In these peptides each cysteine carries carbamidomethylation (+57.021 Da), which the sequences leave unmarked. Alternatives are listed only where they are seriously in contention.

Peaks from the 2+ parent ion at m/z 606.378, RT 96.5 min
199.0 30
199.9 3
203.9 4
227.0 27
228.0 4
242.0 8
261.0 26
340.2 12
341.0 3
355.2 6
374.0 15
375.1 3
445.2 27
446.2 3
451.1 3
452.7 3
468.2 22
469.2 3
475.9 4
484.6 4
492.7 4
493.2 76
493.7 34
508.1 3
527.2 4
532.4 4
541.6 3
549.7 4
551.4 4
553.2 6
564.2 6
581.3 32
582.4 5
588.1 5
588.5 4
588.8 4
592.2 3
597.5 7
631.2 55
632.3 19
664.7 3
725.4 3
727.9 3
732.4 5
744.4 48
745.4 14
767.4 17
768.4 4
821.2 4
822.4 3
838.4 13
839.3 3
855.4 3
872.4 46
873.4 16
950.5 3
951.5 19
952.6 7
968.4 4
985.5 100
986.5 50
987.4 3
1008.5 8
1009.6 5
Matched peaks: 203.9 -> y2 +GK, 261.0 -> y3 +G, 374.0 -> y4 +L, 445.2 -> y5 +A, 631.2 -> y6 +W, 744.4 -> y7 +L, 872.4 -> y8 +Q, 985.5 -> y9 +L, 493.2 -> y9^2, 549.7 -> y10^2 +I, 227.0 -> b2 +LI, 340.2 -> b3 +L, 468.2 -> b4 +Q, 581.3 -> b5 +L, 767.4 -> b6 +W, 838.4 -> b7 +A, 951.5 -> b8 +L, 1008.5 -> b9 +G, 855.4 -> y8-NH3, 451.1 -> b4-NH3, 564.2 -> b5-NH3, 199.0 -> a2, 375.1 -> y4 13C, 446.2 -> y5 13C, 469.2 -> b4 13C, 582.4 -> b5 13C, 632.3 -> y6 13C, 745.4 -> y7 13C, 768.4 -> b6 13C, 839.3 -> b7 13C, 873.4 -> y8 13C, 952.6 -> b8 13C, 986.5 -> y9 13C, 1009.6 -> b9 13C
ID: LILQLWALGGK (confidence 99%)
Modifications: none | Formula: C59H98N14O13 | Theoretical neutral mass: 1210.7438 Da | Cleavages seen: 9 of 10 | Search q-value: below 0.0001

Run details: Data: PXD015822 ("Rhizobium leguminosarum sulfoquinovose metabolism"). In terms of species, the sample is from Rhizobium cf. leguminosarum. Sample details: material: whole cell lysate; treatment: sulfoquinovose. Protease used: trypsin. The instrument was LTQ Orbitrap Elite, and the fragmentation method was CID. Fragment masses are of low resolution, good to about 0.5 m/z.